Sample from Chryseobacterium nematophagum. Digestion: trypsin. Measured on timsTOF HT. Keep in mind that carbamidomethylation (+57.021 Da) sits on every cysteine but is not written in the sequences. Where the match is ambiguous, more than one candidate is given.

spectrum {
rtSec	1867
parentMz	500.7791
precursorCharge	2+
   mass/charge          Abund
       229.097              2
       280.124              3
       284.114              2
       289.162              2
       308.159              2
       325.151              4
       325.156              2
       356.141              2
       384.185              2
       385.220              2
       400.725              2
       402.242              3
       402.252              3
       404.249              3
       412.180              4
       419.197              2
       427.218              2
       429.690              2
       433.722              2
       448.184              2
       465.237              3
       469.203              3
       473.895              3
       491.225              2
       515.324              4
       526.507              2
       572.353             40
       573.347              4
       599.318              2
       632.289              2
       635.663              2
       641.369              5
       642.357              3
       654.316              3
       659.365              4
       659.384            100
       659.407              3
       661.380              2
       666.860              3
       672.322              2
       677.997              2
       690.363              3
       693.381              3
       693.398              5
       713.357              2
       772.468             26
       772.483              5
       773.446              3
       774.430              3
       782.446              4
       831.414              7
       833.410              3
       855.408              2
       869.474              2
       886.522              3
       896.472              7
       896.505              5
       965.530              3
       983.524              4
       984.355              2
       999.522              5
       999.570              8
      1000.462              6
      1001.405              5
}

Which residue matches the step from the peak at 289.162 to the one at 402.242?
Peak-to-peak difference 113.080; matches leucine or isoleucine (L/I), residue mass 113.084.

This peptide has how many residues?
Length: 9 residues.

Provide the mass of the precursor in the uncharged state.
The calculation (m/z − 1.00728) × 2 returns 999.544 Da.

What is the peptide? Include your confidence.
NNISGILNR (almost certain, 99%)

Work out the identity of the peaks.
229.097 b2; 289.162 y2; 325.151 b3-17; 385.220 y3-17; 402.242 y3; 412.180 b4-17; 469.203 b5-17; 515.324 y4; 572.353 y5; 599.318 b6; 641.369 y6-18; 642.357 y6-17; 659.384 y6; 772.468 y7; 869.474 y8-17; 886.522 y8